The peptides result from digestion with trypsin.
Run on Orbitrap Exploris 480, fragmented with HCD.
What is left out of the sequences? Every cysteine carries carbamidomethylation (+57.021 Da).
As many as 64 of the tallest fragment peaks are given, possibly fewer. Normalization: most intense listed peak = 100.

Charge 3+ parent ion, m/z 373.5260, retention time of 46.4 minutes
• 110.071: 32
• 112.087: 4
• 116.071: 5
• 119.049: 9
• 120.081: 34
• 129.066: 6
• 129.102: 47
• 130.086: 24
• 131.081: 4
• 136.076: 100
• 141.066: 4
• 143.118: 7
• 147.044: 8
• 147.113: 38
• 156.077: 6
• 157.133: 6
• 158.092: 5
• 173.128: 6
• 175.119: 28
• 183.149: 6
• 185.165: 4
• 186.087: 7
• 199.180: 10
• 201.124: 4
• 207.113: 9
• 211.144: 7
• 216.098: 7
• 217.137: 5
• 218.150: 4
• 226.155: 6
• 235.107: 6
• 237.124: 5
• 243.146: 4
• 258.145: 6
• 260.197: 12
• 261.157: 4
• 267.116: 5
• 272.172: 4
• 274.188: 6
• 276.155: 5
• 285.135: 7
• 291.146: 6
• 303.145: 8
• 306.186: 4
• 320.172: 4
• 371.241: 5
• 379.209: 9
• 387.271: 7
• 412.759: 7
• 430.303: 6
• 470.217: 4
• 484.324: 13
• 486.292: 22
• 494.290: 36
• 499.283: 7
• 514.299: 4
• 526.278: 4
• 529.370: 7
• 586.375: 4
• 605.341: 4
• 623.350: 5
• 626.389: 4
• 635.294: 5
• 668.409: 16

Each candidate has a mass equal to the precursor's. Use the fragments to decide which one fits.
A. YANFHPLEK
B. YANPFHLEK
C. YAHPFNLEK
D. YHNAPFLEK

YANFHPLEK, labeled A. Matched b and y ions by option: 5 for A, 3 for B, 3 for C and 2 for D.

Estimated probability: 99%
Ion assignments: 110.071: H immonium | 120.081: F immonium | 129.102: y1-18 | 130.086: y1-17 | 136.076: Y immonium | 147.113: y1 | 158.092: internal AN-28 | 183.149: internal PL-28 | 186.087: internal AN | 207.113: a2 | 211.144: internal PL | 235.107: b2 | 258.145: y2-18 | 276.155: y2 | 285.135: internal FH | 470.217: internal ANFH | 486.292: y4 | 605.341: y5-18 | 623.350: y5
Probably co-isolated: MYRPSPLVR [z=3] - 175.119: y1 | 274.188: y2 | 387.271: y3 | 484.324: y4 | 635.294: b5 | 668.409: y6